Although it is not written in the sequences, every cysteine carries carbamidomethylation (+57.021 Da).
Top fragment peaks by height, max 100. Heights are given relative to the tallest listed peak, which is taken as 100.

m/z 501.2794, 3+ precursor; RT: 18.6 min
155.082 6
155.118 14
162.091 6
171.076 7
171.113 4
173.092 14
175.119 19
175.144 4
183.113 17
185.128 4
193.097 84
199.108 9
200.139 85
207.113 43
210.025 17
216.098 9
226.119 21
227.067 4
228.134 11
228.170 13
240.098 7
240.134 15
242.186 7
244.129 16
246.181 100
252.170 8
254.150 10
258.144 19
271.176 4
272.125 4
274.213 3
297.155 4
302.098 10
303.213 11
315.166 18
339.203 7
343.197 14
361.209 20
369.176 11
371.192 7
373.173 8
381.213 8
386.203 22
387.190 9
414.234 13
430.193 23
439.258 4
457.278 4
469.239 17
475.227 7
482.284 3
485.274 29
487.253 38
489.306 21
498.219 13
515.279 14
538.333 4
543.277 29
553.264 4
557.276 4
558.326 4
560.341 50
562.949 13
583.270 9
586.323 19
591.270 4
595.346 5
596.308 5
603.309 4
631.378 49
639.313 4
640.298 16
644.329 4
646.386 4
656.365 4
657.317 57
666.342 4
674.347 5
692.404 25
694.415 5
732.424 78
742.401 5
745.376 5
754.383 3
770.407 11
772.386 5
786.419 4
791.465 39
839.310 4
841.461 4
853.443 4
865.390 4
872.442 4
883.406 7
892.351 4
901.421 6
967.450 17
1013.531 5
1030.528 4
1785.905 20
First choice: NLKEDGITAAKDVK
Probability: 99%
Formula: C64H112N18O23
Theoretical neutral mass: 1500.8148 Da
Matched intensity: 49%
Observed mass: 1500.816 Da
Ions assigned: 200.139 [a2], 226.119 [int. TAA-18], 228.134 [b2], 228.170 [y2-18], 244.129 [int. TAA], 246.181 [y2], 271.176 [int. AAK], 302.098 [int. EDG], 315.166 [int. AKD], 339.203 [b3-17], 343.197 [y3-18], 361.209 [y3], 373.173 [int. KED], 386.203 [int. AAKD], 387.190 [int. DGIT], 414.234 [int. AKDV], 430.193 [int. KEDG], 457.278 [a4], 485.274 [b4], 489.306 [y4], 560.341 [y5], 583.270 [b5-17], 631.378 [y6], 639.313 [b6-18], 640.298 [b6-17], 657.317 [b6], 732.424 [y7], 770.407 [b7], 853.443 [b8-18], 1013.531 [b10]

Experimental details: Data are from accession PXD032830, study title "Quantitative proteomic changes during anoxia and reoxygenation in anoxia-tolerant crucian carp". The sample: organism: Carassius carassius. Protease used: trypsin. Mass spectrometer used: Q Exactive.